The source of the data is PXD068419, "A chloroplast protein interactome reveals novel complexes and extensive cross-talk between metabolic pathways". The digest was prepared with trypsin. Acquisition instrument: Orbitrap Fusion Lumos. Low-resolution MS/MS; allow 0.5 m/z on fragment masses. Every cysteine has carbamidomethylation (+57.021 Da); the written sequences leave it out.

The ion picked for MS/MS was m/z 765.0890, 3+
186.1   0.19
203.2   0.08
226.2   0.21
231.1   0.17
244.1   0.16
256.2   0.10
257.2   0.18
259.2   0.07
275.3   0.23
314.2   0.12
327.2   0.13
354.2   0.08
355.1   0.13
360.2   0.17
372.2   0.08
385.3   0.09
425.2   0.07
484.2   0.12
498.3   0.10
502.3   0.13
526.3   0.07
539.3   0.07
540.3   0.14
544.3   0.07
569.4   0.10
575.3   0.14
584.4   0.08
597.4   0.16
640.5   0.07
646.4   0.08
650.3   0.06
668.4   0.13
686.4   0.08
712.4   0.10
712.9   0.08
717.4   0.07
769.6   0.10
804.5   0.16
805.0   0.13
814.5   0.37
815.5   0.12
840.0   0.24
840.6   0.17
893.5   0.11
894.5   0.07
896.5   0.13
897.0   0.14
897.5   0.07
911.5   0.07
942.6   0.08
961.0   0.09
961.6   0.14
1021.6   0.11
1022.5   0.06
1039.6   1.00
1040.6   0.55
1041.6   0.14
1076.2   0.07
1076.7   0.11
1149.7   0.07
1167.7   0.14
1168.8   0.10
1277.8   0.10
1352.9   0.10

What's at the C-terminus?
Lysine [K].

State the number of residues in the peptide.
Residue count: 25.

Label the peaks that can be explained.
275.3 is y2; 575.3 is y6; 646.4 is y7; 717.4 is y8; 814.5 is y9; 942.6 is y11; 1039.6 is y12; 1167.7 is y13; 584.4 is y13++; 1352.9 is y15; 712.4 is y16++; 804.5 is y18++; 840.0 is y19++; 896.5 is y20++; 961.0 is y21++; 1076.2 is y23++; 244.1 is b3; 502.3 is b5; 686.4 is b7; 526.3 is b17+++; 257.2 is y2-H2O; 1021.6 is y12-H2O; 1149.7 is y13-H2O; 1277.8 is y14-H2O; 226.2 is b3-H2O; 355.1 is b4-H2O; 484.2 is b5-H2O; 597.4 is b6-H2O; 815.5 is y9 M+1; 1040.6 is y12 M+1; 1168.8 is y13 M+1

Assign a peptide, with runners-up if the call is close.
AATEELAALAGKKPGAPAAGGADKK [99%]

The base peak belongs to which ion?
Ion: y12. m/z: 1039.6. Corresponds to the last 12 residues (PGAPAAGGADKK), charge 1+.